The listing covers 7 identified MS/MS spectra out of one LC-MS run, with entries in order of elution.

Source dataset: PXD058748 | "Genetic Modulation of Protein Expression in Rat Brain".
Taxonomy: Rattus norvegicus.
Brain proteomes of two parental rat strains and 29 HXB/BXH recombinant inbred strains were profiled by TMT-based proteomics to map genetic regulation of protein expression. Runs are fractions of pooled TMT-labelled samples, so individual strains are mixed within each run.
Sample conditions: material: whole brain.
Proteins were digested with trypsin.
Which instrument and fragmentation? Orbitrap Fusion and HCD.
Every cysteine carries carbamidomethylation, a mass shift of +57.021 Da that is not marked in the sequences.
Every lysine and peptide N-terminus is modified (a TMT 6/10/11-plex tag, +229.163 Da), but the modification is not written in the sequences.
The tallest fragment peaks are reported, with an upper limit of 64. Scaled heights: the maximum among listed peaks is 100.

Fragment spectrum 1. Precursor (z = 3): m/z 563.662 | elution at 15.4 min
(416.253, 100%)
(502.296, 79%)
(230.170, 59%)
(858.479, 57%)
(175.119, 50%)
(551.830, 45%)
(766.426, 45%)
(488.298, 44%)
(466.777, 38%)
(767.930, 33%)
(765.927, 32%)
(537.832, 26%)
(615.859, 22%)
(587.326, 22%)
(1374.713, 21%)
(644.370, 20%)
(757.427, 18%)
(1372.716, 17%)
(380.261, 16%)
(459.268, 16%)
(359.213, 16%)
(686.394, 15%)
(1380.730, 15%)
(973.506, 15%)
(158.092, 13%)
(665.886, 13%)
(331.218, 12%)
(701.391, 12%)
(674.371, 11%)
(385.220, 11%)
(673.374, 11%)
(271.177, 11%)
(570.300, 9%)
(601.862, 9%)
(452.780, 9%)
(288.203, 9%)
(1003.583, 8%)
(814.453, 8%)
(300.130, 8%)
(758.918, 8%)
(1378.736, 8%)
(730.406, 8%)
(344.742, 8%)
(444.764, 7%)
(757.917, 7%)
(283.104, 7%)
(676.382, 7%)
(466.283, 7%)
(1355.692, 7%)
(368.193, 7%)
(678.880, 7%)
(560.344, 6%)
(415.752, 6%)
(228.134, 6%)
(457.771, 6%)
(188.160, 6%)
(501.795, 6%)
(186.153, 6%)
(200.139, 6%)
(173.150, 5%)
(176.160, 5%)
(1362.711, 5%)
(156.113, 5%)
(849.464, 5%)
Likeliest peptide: EKDTAVQGNIR (very strong, 99%)
Molecular formula: C66[13C]8H127N19[15N]2O23
Monoisotopic mass: 1687.9623 Da
Order not fixed by the main ion series: none
Fragment matches: 158.092 is y1-NH3; 175.119 is y1; 200.139 is int VQ-CO; 228.134 is int VQ; 230.170 is tag ion; 271.177 is y2-NH3; 288.203 is y2; 300.130 is int QGN; 331.218 is a1; 359.213 is b1; 385.220 is y3-NH3; 416.253 is b3^2; 457.771 is b4-H2O^2; 459.268 is y4; 466.777 is b4^2; 502.296 is b5^2; 551.830 is b6^2; 570.300 is y5-NH3; 587.326 is y5; 615.859 is b7^2; 644.370 is b8^2; 665.886 is y10^2; 686.394 is y6; 701.391 is b9^2; 757.427 is y7; 858.479 is y8; 973.506 is y9; 1003.583 is b5

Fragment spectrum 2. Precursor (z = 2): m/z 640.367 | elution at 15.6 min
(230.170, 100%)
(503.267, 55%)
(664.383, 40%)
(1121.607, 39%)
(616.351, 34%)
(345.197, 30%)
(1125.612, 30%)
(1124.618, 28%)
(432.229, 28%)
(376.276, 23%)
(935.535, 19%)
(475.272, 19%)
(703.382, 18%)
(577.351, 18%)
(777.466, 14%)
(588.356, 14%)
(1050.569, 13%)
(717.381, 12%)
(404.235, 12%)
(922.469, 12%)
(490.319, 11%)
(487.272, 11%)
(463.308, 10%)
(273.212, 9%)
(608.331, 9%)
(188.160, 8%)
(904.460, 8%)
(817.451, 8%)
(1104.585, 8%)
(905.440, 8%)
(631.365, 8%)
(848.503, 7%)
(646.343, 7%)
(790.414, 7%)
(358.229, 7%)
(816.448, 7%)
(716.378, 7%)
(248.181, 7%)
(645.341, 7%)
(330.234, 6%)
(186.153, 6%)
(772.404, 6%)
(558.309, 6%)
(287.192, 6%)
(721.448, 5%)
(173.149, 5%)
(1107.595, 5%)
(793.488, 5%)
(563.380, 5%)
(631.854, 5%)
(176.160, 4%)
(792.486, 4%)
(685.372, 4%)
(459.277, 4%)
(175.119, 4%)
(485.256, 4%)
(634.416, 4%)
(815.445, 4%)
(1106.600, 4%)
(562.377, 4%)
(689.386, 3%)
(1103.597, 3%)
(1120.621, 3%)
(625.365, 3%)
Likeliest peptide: DSAISSNK (very strong, 99%)
Molecular formula: C48[13C]8H96N12[15N]2O19
Monoisotopic mass: 1278.7185 Da
Order not fixed by the main ion series: none
Fragment matches: 230.170 is tag ion; 345.197 is b1; 376.276 is y1; 404.235 is a2; 432.229 is b2; 475.272 is a3; 485.256 is b3-H2O; 490.319 is y2; 503.267 is b3; 577.351 is y3; 588.356 is a4; 616.351 is b4; 631.365 is precursor-H2O^2; 631.854 is precursor-NH3^2; 664.383 is y4; 685.372 is b5-H2O; 703.382 is b5; 772.404 is b6-H2O; 777.466 is y5; 790.414 is b6; 848.503 is y6; 904.460 is b7; 935.535 is y7
Looks chimeric with: GAEASAVSK [z=2] - 358.229 is b2; 463.308 is y2; 487.272 is b3; 558.309 is b4; 562.377 is y3; 645.341 is b5; 716.378 is b6; 815.445 is b7

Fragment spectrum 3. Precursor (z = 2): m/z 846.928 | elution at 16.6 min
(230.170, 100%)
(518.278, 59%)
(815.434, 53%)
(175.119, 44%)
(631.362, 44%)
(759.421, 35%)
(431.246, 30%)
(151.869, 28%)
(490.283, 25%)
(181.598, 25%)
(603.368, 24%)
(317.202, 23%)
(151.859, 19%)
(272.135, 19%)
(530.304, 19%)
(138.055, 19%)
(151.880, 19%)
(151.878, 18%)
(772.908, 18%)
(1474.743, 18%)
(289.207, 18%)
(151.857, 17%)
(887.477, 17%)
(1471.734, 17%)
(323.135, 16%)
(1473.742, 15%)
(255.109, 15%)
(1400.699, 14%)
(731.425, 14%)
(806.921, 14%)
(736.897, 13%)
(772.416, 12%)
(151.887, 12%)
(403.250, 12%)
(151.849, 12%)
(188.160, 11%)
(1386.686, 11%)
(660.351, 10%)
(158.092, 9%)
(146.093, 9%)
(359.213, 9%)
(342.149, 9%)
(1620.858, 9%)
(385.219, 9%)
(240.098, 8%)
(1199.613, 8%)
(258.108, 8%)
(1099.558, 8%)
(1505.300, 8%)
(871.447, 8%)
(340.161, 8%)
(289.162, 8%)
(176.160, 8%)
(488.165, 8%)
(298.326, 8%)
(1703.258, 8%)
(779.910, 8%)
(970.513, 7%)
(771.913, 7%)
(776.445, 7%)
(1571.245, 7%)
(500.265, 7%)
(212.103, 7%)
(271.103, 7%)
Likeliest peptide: SNSIQQM[Oxidation]EQLNR (very strong, 99%)
Molecular formula: C65[13C]4H118N21[15N]O25S
Monoisotopic mass: 1691.8464 Da
Order not fixed by the main ion series: M7-E8, Q9-L10
Fragment matches: 158.092 is y1-NH3; 175.119 is y1; 230.170 is tag ion; 272.135 is y2-NH3; 289.162 is y2; 289.207 is a1; 317.202 is b1; 385.219 is y3-NH3; 403.250 is a2; 431.246 is b2; 490.283 is a3; 500.265 is b3-H2O; 518.278 is b3; 530.304 is y4; 603.368 is a4; 631.362 is b4; 731.425 is a5; 759.421 is b5; 887.477 is b6; 970.513 is b7-CH4SO; 1099.558 is b8-CH4SO; 1386.686 is b10-H2O

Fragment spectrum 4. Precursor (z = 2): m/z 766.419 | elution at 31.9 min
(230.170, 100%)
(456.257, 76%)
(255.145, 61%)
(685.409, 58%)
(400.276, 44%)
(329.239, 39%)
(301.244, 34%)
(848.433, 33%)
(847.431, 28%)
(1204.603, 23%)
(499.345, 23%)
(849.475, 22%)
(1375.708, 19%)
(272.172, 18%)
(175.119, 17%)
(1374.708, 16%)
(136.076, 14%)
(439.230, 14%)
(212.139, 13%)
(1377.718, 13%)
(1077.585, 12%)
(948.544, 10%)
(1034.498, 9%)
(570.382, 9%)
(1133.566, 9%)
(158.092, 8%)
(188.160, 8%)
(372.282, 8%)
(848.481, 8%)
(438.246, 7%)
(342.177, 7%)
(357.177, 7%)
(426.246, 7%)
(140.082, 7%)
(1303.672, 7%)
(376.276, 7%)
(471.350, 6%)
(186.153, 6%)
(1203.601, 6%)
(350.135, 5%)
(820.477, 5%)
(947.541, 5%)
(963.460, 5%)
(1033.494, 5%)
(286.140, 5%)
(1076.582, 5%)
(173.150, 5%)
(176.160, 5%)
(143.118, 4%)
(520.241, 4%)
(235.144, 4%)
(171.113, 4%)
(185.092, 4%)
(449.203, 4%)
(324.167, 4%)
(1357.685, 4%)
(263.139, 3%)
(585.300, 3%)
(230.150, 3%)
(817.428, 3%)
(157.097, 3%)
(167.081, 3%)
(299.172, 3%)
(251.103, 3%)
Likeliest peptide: VAVADYVEPSPR (very strong, 99%)
Molecular formula: C66[13C]4H111N16[15N]O21
Monoisotopic mass: 1530.8245 Da
Order not fixed by the main ion series: Y6-V7, P9-S10
Fragment matches: 136.076 is imm Y; 143.118 is int AV-CO; 157.097 is int PS-CO; 158.092 is y1-NH3; 167.081 is int PS-H2O; 171.113 is int AV; 175.119 is y1; 185.092 is int PS; 230.170 is tag ion; 235.144 is int YV-CO; 255.145 is y2-NH3; 263.139 is int YV; 272.172 is y2; 286.140 is int VAD; 301.244 is a1; 329.239 is b1; 342.177 is y3-NH3; 350.135 is int ADY; 357.177 is int AVAD; 372.282 is a2; 400.276 is b2; 438.246 is y4-H2O; 439.230 is y4-NH3; 449.203 is int VADY; 456.257 is y4; 471.350 is a3; 499.345 is b3; 570.382 is b4; 585.300 is y5; 685.409 is b5; 847.431 is y7; 947.541 is b7; 1033.494 is y9; 1076.582 is b8; 1203.601 is y11

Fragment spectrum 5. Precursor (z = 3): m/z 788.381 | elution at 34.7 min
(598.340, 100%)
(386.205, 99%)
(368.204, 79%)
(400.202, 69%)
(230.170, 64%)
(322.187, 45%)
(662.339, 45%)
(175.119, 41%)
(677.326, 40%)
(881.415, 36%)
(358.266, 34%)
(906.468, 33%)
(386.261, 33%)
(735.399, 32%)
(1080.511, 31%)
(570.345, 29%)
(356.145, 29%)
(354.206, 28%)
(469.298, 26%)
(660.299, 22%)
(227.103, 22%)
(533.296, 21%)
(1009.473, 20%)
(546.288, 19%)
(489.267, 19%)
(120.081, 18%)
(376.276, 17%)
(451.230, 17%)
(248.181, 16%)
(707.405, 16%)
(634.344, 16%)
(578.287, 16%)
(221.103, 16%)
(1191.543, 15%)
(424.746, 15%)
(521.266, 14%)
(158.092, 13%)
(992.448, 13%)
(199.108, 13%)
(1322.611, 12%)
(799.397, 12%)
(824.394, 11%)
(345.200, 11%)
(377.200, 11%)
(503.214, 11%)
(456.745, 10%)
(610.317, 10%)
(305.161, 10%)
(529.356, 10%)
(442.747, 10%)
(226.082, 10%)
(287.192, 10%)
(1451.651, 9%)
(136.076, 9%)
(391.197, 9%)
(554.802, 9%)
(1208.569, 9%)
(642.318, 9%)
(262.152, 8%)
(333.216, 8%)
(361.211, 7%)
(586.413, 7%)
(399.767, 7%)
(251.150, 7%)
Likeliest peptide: GVM[Oxidation]EHLENQAQGFPEEFR (very strong, 99%)
Molecular formula: C100[13C]4H156N27[15N]O33S
Monoisotopic mass: 2362.1215 Da
Order not fixed by the main ion series: P14-E15
Fragment matches: 120.081 is imm F; 158.092 is y1-NH3; 175.119 is y1; 199.108 is int PE-CO; 227.103 is int PE; 230.170 is tag ion; 251.150 is int HL; 287.192 is b1; 305.161 is y2-NH3; 322.187 is y2; 356.145 is int PEE; 358.266 is a2; 386.261 is b2; 391.197 is b5-H2O^2; 400.202 is b5^2; 451.230 is y3; 456.745 is b6^2; 469.298 is b3-CH4SO; 503.214 is int FPEE; 521.266 is b7^2; 533.296 is b3; 578.287 is b8^2; 598.340 is b4-CH4SO; 634.344 is a4; 642.318 is b9^2; 660.299 is y5-NH3; 662.339 is b4; 677.326 is y5; 735.399 is b5-CH4SO; 799.397 is b5; 824.394 is y6; 881.415 is y7; 992.448 is y8-NH3; 1009.473 is y8; 1080.511 is y9; 1191.543 is y10-NH3; 1208.569 is y10; 1322.611 is y11; 1451.651 is y12

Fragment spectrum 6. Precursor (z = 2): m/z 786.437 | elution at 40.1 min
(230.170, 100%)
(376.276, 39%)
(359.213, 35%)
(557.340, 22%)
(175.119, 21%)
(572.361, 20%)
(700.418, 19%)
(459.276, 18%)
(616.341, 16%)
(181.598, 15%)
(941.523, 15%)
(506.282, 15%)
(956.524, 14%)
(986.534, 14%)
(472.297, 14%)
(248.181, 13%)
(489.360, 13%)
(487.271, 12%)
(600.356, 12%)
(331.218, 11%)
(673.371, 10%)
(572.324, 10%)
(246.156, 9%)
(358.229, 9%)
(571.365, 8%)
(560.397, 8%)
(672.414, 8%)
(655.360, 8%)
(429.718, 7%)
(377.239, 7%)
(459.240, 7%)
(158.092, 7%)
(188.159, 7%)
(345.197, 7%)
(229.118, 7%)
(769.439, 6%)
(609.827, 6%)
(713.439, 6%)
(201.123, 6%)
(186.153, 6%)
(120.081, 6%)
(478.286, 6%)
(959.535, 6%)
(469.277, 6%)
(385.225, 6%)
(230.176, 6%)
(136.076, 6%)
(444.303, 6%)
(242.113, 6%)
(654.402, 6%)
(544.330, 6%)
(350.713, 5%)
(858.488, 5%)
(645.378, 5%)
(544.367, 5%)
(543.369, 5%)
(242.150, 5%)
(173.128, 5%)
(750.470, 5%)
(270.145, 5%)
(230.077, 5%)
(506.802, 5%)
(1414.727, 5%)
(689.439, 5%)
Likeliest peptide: EQLIQDLQEAR (very strong, 99%)
Molecular formula: C64[13C]4H115N18[15N]O23
Monoisotopic mass: 1570.8518 Da
Order not fixed by the main ion series: Q5-D6, L7-E9
Fragment matches: 158.092 is y1-NH3; 175.119 is y1; 230.170 is tag ion; 246.156 is y2; 331.218 is a1; 359.213 is b1; 459.276 is a2; 487.271 is b2; 572.361 is a3; 600.356 is b3; 616.341 is y5; 713.439 is b4; 956.524 is b6

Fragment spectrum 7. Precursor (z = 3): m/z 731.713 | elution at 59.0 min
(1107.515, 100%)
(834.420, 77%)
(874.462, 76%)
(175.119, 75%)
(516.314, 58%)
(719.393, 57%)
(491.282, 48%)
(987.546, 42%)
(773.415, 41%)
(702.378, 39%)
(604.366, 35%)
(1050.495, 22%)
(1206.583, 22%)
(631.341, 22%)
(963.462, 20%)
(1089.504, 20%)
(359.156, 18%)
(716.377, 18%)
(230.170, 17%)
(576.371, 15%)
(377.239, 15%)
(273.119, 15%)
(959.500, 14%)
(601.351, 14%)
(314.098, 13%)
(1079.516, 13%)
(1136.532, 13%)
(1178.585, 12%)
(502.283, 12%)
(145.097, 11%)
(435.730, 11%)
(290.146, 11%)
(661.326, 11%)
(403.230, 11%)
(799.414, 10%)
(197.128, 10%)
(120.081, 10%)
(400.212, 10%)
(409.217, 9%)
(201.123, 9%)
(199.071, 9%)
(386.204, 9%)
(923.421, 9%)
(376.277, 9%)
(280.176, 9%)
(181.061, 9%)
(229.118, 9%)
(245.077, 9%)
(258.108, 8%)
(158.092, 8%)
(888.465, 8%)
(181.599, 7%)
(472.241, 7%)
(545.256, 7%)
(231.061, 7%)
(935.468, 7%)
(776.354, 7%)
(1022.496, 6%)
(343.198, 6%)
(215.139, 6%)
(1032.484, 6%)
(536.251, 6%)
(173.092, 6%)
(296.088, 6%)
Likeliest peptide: FNIDDESGVITAADILDR (very strong, 99%)
Molecular formula: C92[13C]4H154N23[15N]O34
Monoisotopic mass: 2192.1164 Da
Order not fixed by the main ion series: none
Fragment matches: 120.081 is imm F; 145.097 is int TA-CO; 158.092 is y1-NH3; 173.092 is int TA; 175.119 is y1; 197.128 is int IT-H2O; 201.123 is int ID-CO; 215.139 is int IT; 229.118 is int ID; 230.170 is tag ion; 231.061 is int DD; 245.077 is int DE; 258.108 is int AAD; 273.119 is y2-NH3; 290.146 is y2; 359.156 is int TAAD; 377.239 is b1; 386.204 is y3-NH3; 403.230 is y3; 491.282 is b2; 516.314 is y4; 576.371 is a3; 604.366 is b3; 631.341 is y5; 702.378 is y6; 719.393 is b4; 773.415 is y7; 834.420 is b5; 874.462 is y8; 935.468 is a6; 963.462 is b6; 987.546 is y9; 1032.484 is b7-H2O; 1050.495 is b7; 1089.504 is b8-H2O; 1107.515 is b8; 1178.585 is a9; 1206.583 is b9
Looks chimeric with: GTGGVDTAAVGGVFDVSNADR [z=3] - 502.283 is b4; 601.351 is b5; 661.326 is y6; 716.377 is b6; 776.354 is y7; 888.465 is b8; 923.421 is y8; 959.500 is b9; 1022.496 is y9; 1079.516 is y10; 1136.532 is y11